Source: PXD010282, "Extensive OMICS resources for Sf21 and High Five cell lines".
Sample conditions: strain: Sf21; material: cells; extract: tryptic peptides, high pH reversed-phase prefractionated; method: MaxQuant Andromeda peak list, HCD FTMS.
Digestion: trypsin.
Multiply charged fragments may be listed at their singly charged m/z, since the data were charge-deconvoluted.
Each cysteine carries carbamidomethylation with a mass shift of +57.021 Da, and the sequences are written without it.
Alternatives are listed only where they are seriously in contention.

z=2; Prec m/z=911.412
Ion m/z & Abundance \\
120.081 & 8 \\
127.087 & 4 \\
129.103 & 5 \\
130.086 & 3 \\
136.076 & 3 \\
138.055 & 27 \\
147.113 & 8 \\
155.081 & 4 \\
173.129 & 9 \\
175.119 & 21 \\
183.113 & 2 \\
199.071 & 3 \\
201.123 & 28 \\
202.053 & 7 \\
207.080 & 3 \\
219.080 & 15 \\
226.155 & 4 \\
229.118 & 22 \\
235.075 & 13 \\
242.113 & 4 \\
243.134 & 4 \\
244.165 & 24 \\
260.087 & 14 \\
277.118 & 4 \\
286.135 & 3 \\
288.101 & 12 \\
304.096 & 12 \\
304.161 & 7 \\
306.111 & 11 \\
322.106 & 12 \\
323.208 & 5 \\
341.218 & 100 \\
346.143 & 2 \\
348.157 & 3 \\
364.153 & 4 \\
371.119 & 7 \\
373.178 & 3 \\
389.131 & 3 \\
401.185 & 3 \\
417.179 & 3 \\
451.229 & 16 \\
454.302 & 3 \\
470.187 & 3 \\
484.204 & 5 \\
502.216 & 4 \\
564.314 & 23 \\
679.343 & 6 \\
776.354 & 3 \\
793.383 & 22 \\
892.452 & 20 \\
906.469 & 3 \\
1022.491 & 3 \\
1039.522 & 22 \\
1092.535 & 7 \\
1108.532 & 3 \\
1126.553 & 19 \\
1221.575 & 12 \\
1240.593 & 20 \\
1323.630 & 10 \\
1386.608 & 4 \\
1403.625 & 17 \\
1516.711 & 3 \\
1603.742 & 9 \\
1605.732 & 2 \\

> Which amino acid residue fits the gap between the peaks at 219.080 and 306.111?
A difference of 87.031 is observed; it matches serine (S), residue mass 87.032.

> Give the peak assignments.
y1 +R (175.119); y2 +E (304.161); y3 +F (451.229); y4 +I (564.314); y5 +D (679.343); y6 +N (793.383); y7 +V (892.452); y8 +F (1039.522); y9 +S (1126.553); y10 +N (1240.593); y11 +M(+31.99) (1403.625); y12 +I (1516.711); y13 +S (1603.742); b2 +AM(+15.99) (219.080); b3 +S (306.111); y6-NH3 (776.354); y8-NH3 (1022.491); y9-H2O (1108.532); y11-NH3 (1386.608); b2-CH4SO (155.081); b3-CH4SO (242.113); b3-H2O (288.101); b4-H2O (401.185); int(SIM(+31.99)-H2O) (346.143); int(M(+15.99)SI) (348.157); int(SIM(+31.99)) (364.153); imm. F (120.081)

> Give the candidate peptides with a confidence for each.
- AM(+15.99)SIM(+31.99)NSFVNDIFER (confidence 0.90)

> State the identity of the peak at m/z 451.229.
At m/z 451.229 the ion is y3, which denotes the last 3 residues (FER), charge 1+.

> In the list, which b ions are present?
b2 and b3.

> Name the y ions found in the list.
y1, y2, y3, y4, y5, y6, y7, y8, y9, y10, y11, y12 and y13.

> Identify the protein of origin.
Histone H2B (LOC118278906, A0A9R0DHW5, Spodoptera frugiperda), residues 57 to 71.